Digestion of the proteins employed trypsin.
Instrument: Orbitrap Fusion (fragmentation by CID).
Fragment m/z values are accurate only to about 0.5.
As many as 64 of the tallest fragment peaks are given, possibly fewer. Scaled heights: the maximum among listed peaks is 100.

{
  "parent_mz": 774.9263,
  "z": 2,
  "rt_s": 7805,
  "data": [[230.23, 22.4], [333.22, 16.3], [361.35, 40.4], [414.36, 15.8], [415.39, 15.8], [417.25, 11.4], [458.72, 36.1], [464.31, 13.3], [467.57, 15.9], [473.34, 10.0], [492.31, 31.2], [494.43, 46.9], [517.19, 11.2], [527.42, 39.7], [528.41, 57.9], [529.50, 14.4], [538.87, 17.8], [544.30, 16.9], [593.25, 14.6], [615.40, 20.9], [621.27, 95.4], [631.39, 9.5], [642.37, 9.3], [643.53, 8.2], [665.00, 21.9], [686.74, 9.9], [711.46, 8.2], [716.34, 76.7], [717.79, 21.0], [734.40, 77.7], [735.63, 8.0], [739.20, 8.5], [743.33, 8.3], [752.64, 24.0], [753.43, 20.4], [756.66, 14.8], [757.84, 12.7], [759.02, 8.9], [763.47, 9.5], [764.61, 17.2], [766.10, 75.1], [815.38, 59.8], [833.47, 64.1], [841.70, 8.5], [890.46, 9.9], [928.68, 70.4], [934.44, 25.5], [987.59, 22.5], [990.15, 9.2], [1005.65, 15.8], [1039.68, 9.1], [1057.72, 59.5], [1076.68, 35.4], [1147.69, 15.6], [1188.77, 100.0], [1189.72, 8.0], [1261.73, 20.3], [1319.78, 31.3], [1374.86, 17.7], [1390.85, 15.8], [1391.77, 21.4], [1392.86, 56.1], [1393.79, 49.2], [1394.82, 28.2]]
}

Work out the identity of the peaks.
mz,ion
473.34,y4
544.30,y5
615.40,y6
716.34,y7
815.38,y8
928.68,y9
1057.72,y10
1188.77,y11
361.35,b1
492.31,b2
621.27,b3
734.40,b4
833.47,b5
934.44,b6
1005.65,b7
1076.68,b8
1147.69,b9
1261.73,b10
1374.86,b11
1039.68,y10-18
987.59,b7-18
333.22,a1
464.31,a2
593.25,a3
766.10,precursor-18^2
1189.72,y11+i

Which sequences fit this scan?
[TMT6plex]-MMELVTAAANIR (high, 99%)

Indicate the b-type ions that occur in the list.
b1, b2, b3, b4, b5, b6, b7, b8, b9, b10 and b11.

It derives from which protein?
Ubiquitin-activating enzyme E1 1 (PAPYR_7230, A0ABQ8UG07), residues 794 to 805.